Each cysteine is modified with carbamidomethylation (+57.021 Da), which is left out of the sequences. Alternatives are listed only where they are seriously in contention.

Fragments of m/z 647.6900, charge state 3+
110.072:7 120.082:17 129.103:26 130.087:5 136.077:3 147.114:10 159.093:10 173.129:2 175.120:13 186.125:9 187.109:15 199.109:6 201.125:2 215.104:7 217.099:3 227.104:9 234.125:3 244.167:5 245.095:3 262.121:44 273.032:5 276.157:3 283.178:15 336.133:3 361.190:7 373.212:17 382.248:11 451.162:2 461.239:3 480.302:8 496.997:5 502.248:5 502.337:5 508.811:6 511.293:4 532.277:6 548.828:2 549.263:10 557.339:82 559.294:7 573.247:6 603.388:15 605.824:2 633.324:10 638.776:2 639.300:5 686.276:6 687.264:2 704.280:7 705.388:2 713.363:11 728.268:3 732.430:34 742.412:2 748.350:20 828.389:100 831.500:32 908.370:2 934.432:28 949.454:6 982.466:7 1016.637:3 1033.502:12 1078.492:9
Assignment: DNDRVIDPGKVETLTIR
Confidence in the match: almost certain
Lower-ranked matches: none found
Calculated mass: 1940.0327 Da
Mass error: +8.0 ppm
Backbone bonds with an ion: 9 of 16
Source protein: Toll-like receptor 2 (TLR2, O60603)
Position in protein: 299-315
Interpreted peaks: 175.120 = y1 | 502.337 = y4 | 603.388 = y5 | 732.430 = y6 | 831.500 = y7 | 480.302 = y8²⁺ | 508.811 = y9²⁺ | 557.339 = y10²⁺ | 713.363 = b6 | 828.389 = b7 | 982.466 = b9 | 186.125 = y3-H2O²⁺ | 548.828 = y10-NH3²⁺ | 283.178 = int. PGK | 382.248 = int. PGKV | 511.293 = int. PGKVE

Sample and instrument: The specimen is from Homo sapiens. The technique used to fragment the peptides was HCD.